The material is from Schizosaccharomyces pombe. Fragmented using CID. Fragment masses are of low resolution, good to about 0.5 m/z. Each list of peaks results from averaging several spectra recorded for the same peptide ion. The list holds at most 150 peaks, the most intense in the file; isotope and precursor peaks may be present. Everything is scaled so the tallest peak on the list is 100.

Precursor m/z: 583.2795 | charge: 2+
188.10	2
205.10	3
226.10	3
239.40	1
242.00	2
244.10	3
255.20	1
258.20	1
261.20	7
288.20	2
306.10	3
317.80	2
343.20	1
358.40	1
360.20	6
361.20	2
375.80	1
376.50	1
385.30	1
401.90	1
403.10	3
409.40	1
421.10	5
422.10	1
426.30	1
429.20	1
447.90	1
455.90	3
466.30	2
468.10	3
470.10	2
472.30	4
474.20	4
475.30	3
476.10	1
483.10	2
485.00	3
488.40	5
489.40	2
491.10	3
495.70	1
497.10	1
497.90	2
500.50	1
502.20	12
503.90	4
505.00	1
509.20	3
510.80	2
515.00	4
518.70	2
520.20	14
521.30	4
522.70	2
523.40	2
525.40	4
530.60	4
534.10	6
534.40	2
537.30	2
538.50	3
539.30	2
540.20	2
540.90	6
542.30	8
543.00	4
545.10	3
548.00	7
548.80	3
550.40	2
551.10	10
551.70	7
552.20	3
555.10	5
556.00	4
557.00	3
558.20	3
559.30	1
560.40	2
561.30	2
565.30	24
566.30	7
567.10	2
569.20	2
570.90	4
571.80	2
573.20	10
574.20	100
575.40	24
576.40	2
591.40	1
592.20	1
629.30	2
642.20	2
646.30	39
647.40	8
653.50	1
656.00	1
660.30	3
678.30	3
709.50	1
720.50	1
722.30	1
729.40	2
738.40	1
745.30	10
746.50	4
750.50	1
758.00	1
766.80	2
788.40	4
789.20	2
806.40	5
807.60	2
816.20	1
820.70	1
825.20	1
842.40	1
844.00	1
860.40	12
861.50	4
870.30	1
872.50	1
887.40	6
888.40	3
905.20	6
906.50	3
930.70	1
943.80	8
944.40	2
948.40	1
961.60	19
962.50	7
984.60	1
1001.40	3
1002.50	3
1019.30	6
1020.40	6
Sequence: GM[Oxidation]TDVASQVNK
Match confidence: very high, 99%
Competing matches: nothing close
Modified residues: oxidation on M2
Monoisotopic mass: 1164.5445 Da
Intensity explained: 50%
Cleavages seen: 8 of 10
Source protein: Bouquet formation protein 4 (bqt4, O60158)
Position in protein: 300-310
Species: Schizosaccharomyces pombe
Order taken from the database: G1-M2, A6-S7
Peak annotations: y2 +NK = 261.20, y3 +V = 360.20, y4 +Q = 488.40, y6 +AS = 646.30, y7 +V = 745.30, y8 +D = 860.40, y9 +T = 961.60, b2 +GM[Oxidation] = 205.10, b3 +T = 306.10, b4 +D = 421.10, b5 +V = 520.20, b7 +AS = 678.30, b8 +Q = 806.40, b10 +VN = 1019.30, y2-NH3 = 244.10, y9-NH3 = 944.40, b4-H2O = 403.10, b5-H2O = 502.20, b6-H2O = 573.20, b7-H2O = 660.30, b9-H2O = 887.40, b10-H2O = 1001.40, precursor-H2O++ = 574.20, y3 isotope = 361.20, b4 isotope = 422.10, y4 isotope = 489.40, b5 isotope = 521.30, y6 isotope = 647.40, b8 isotope = 807.60, y8 isotope = 861.50, y9 isotope = 962.50